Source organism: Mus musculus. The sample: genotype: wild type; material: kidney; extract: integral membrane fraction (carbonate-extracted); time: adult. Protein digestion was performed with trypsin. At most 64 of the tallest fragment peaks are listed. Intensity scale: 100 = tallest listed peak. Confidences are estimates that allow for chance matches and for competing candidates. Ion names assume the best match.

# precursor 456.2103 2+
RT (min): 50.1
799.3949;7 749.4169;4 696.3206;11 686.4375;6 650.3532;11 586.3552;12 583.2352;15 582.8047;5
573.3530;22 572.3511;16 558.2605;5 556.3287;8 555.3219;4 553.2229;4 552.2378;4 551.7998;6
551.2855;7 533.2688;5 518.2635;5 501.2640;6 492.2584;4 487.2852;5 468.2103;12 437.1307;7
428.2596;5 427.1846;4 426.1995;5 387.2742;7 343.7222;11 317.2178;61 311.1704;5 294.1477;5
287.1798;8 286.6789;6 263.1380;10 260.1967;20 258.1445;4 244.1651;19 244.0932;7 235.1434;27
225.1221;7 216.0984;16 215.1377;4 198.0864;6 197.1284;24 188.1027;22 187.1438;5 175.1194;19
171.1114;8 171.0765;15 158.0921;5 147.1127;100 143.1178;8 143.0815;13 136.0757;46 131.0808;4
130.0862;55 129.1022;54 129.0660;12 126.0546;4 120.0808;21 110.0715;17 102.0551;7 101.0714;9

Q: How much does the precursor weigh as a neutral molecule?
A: The m/z less the proton mass (1.00728), all multiplied by 2, is 910.406 Da.

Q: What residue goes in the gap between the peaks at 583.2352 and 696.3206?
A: The spacing of 113.0854 matches leucine or isoleucine (L/I), whose residue mass is 113.0841.

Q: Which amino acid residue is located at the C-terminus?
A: It is lysine (K).

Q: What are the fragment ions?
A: 147.1127: y1, 260.1967: y2, 317.2178: y3, 468.2103: y4, 583.2352: y5, 696.3206: y6, 216.0984: b2, 129.1022: y1-18, 130.0862: y1-17, 198.0864: b2-18, 311.1704: b3-18, 426.1995: b4-18, 427.1846: b4-17, 188.1027: a2, 437.1307: int. LDC[Trioxidation]G

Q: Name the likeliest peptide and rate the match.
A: NTLDC[Trioxidation]GLK
Reliability: 90%

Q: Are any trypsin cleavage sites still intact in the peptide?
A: There are none.

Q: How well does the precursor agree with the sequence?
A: The calculated value is m/z 456.2106, and the resulting error is -0.6 ppm.

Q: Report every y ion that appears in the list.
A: y1, y2, y3, y4, y5 and y6.